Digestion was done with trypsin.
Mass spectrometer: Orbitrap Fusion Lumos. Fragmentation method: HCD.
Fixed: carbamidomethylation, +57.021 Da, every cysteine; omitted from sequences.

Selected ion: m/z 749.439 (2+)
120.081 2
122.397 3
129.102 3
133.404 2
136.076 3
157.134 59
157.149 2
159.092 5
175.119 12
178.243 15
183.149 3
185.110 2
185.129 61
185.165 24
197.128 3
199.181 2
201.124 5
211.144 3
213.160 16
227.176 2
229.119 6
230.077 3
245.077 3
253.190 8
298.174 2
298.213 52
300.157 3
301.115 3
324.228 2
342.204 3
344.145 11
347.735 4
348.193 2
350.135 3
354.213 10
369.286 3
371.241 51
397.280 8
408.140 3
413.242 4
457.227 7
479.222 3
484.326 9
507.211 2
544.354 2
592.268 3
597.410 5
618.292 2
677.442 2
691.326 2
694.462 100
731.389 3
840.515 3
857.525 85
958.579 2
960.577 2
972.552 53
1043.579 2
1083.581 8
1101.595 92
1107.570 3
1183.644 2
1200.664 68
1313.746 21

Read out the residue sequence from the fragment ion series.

Neutral precursor mass: 1496.863 Da, from m/z 749.439 at charge 2+.

The y ladder begins at 19.018 (water plus a proton) and is read from the C-terminus:
y1 175.119: +156.101 = R
y3 371.241: +196.122 = a gap, perhaps P + V
y4 484.326: +113.085 = L/I
y5 597.410: +113.084 = L/I
y6 694.462: +97.052 = P
y7 857.525: +163.063 = Y
y8 972.552: +115.027 = D
y9 1101.595: +129.043 = E
y10 1200.664: +99.069 = V
y11 1313.746: +113.082 = L/I
MH+ - last y ion: 184.12 = a gap, perhaps A + L/I

The b-ion series, read from the N-terminus, with a start of 1.007 (one proton):
b2 185.129: +184.122 = a gap, perhaps A + L/I
b3 298.213: +113.084 = L/I
b4 397.280: +99.067 = V

These singly charged ions give only part of the sequence: [gap 184.122]LVEDYPLL[gap 196.122]R. Leu and Ile weigh the same, so both are written L.

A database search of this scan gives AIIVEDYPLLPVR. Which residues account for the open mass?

- AI: calculated 184.121, observed 184.122
- PV: calculated 196.121, observed 196.122
Total: 1496.860 Da calculated, 1496.863 Da from the precursor.

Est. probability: 0.99
Peak labels: y(6) at 694.462, y(9) at 1101.595, y(7) at 857.525, y(10) at 1200.664, b(2) at 185.129, a(2) at 157.134, y(8) at 972.552, b(3) at 298.213, y(3) at 371.241, int(IV-CO) at 185.165, y(11) at 1313.746, int(IV) at 213.160, y(1) at 175.119, int(VED) at 344.145, y(3)-NH3 at 354.213, y(4) at 484.326, b(4) at 397.280, y(9)-H2O at 1083.581, int(IVED) at 457.227, int(VE) at 229.119, y(5) at 597.410, int(VE-CO) at 201.124, y(6)^2 at 347.735, int(IVE) at 342.204, a(4) at 369.286, int(PL) at 211.144, Imm-Y at 136.076, int(EDY) at 408.140, int(PL-CO) at 183.149, int(ED) at 245.077, int(PV) at 197.128, int(VEDY) at 507.211, int(II) at 227.176, y(6)-NH3 at 677.442, y(10)-NH3 at 1183.644, int(PLL) at 324.228, int(II-CO) at 199.181